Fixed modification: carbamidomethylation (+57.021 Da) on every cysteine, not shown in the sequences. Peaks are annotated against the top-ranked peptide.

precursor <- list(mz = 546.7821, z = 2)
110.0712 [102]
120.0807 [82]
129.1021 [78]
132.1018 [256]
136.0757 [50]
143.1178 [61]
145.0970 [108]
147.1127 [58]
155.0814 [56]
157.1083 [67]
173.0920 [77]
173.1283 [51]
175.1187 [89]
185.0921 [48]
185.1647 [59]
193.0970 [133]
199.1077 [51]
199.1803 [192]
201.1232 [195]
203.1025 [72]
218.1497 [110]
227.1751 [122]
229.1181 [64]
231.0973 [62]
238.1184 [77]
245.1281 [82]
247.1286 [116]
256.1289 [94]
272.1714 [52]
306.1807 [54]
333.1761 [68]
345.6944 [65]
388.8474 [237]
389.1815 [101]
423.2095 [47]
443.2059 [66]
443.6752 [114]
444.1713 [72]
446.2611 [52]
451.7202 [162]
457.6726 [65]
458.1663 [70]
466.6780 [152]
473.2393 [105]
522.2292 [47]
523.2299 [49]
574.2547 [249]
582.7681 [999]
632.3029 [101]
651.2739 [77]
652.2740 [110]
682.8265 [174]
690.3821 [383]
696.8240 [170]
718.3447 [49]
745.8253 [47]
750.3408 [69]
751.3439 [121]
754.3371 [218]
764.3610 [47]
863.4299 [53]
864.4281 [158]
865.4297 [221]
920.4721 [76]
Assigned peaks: 147.1127 y1, 218.1497 y2, 333.1761 y3, 446.2611 y4, 690.3821 y6, 345.6944 y6++, 920.4721 y8, 173.0920 b2, 129.1021 y1-H2O, 201.1232 y2-NH3, 155.0814 b2-H2O, 256.1289 b3-H2O, 145.0970 a2, 120.0807 imm. F
Candidates:
#1 ATTEPFIDAK 99%
Modifications: none
Formula: C49H77N11O17
Theoretical neutral mass: 1091.5499 Da
Precursor error: -0.2 ppm
Matched intensity: 20%
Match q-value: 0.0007
Organism: Bos taurus
Neutral mass: 1091.550 Da

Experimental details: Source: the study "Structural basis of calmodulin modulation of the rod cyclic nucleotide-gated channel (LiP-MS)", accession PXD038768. Sample origin: Bos taurus. The sample: material: rod outer segment membranes. Digestion: trypsin. MS instrument: Orbitrap Exploris 480 | fragmentation: HCD.